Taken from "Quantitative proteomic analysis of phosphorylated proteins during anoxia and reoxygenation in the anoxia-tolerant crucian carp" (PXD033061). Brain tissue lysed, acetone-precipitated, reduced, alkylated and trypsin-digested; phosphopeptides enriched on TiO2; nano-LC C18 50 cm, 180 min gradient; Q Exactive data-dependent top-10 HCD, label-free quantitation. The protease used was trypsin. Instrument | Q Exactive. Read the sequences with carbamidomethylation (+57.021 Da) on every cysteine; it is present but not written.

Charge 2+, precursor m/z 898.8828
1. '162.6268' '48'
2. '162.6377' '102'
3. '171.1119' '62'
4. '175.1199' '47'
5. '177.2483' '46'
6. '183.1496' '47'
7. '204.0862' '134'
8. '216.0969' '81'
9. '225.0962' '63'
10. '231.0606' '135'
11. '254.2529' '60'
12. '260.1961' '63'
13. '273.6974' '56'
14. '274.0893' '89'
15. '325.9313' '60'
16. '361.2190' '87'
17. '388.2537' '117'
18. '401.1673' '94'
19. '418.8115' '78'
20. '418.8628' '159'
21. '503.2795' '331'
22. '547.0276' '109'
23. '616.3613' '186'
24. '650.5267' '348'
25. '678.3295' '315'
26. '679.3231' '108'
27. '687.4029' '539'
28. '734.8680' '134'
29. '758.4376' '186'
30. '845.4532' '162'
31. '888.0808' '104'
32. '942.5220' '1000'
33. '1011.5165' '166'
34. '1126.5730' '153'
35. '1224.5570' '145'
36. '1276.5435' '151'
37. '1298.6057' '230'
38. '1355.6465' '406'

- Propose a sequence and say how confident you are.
  - DDLGGDDS(+79.97)PSAALDQLK: 0.99

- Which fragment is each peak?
  internal LG 171.1119, b2 231.0606, y2 260.1961, y3 388.2537, b4 401.1673, y4 503.2795, y5 616.3613, y14-H3PO4^2 678.3295, y6 687.4029, y15-H3PO4^2 734.8680, y7 758.4376, y9 942.5220, y11-H3PO4 1126.5730, y11 1224.5570, y13-H3PO4 1298.6057, y14-H3PO4 1355.6465

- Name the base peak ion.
  That peak, m/z 942.5220, is y9: the last 9 residues (PSAALDQLK), charge 1+.

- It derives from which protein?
  Rho GTPase-activating protein 1-like (LOC113051460, A0A6P6KFY1, Carassius auratus), residues 11 to 27.

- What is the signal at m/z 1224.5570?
  m/z 1224.5570 is identified as y11, representing the last 11 residues (DSPSAALDQLK), charge 1+.

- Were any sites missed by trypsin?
  No missed sites.